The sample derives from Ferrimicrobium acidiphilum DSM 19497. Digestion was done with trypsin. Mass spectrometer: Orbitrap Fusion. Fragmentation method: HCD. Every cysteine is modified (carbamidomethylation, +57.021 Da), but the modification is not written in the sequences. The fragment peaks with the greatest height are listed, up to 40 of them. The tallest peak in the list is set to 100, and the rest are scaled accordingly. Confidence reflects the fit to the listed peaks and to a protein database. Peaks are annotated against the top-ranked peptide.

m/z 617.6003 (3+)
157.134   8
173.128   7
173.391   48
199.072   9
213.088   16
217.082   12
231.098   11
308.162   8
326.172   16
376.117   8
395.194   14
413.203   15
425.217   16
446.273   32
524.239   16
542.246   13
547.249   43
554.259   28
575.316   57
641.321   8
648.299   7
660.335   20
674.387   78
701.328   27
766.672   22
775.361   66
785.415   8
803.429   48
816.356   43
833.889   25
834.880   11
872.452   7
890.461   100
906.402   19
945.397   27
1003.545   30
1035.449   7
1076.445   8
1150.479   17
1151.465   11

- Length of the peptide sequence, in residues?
  Number of residues: 15.

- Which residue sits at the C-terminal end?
  That is arginine (R).

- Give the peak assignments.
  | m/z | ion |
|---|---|
| 425.217 | y3+ +YSR |
| 554.259 | y4+ +E |
| 701.328 | y5+ +F |
| 816.356 | y6+ +D |
| 945.397 | y7+ +E |
| 1076.445 | y8+ +M |
| 547.249 | b5+ |
| 660.335 | b6+ +I |
| 775.361 | b7+ +D |
| 906.402 | b8+ +M |
| 1035.449 | b9+ +E |
| 1150.479 | b10+ +D |
| 376.117 | internal DME |

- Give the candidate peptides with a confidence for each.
  RSSSEIDMEDFEYSR
Chance of being right: 99%
Also possible: none
Likely interfering peptide: ETLSEVEGTLR, 2+, precursor 617.32. Ions: b2+ 231.098, y4+ 446.273, y5+ 575.316, y6+ 674.387, y7+ 803.429, y8+ 890.461, y9+ 1003.545